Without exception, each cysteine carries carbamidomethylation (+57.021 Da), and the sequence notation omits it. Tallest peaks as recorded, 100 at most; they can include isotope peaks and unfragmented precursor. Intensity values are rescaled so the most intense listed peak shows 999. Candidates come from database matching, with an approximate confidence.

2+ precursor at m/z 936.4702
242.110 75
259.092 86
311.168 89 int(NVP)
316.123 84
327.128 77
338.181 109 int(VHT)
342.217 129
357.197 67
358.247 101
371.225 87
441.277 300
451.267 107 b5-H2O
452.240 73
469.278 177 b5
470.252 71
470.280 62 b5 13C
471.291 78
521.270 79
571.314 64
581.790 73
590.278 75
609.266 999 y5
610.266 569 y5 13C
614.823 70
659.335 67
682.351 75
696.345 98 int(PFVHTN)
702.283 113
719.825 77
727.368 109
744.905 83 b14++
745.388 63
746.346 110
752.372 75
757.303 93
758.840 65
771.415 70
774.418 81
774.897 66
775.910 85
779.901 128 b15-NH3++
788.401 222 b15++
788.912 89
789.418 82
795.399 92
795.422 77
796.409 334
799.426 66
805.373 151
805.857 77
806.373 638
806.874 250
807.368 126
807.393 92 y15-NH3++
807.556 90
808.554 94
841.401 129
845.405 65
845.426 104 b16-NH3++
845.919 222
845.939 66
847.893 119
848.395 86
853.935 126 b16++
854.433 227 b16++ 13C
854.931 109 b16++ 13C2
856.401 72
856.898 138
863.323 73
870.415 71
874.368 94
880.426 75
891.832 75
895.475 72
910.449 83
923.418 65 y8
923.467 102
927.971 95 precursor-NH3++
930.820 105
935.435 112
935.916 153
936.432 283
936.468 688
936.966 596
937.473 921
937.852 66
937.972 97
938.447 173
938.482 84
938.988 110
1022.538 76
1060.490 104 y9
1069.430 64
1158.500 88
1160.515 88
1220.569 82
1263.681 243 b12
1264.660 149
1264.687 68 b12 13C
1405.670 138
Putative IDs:
  LQGAVPFVHTNVPQSMF, probability 0.75
  anything else, probability 0.25
Measured neutral mass: 1870.926 Da

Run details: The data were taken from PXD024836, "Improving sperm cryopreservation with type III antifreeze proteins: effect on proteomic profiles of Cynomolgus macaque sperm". Recorded for this sample: organism: Macaca fascicularis; material: sperm. Peptides were produced with trypsin as the protease. These spectra were measured on timsTOF Pro.